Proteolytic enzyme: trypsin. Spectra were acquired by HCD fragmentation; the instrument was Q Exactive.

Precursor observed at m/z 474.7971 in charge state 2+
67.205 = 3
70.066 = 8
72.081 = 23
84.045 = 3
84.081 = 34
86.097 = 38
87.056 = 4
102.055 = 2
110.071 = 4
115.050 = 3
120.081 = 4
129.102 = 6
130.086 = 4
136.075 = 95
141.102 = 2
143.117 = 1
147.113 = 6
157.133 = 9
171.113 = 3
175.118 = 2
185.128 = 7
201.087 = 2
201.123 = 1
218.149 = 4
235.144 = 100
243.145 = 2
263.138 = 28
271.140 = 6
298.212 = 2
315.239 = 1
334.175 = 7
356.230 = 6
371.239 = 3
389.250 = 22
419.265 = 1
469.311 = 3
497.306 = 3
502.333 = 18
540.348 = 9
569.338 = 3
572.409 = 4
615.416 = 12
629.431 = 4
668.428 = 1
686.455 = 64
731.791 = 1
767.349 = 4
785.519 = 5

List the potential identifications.
YVALLK[GG]K
Probability correct: 99%

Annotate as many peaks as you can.
72.081 = imm. V, 84.081 = imm. K-NH3, 86.097 = imm. L/I, 129.102 = y1-H2O, 130.086 = y1-NH3, 136.075 = imm. Y, 143.117 = int VA-CO, 147.113 = y1, 157.133 = int AL-CO, 171.113 = int VA, 185.128 = int AL, 235.144 = a2, 263.138 = b2, 298.212 = int ALL, 334.175 = b3, 356.230 = int LK[GG], 371.239 = y2-H2O, 389.250 = y2, 469.311 = int LLK[GG], 502.333 = y3, 540.348 = int ALLK[GG], 615.416 = y4, 686.455 = y5, 785.519 = y6

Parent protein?
Bifunctional glutamate/proline--tRNA ligase (Eprs1, Q8CGC7), residues 507 to 513.

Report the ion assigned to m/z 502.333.
The ion at m/z 502.333 is y3, corresponding to the last 3 residues (LKK), charge 1+.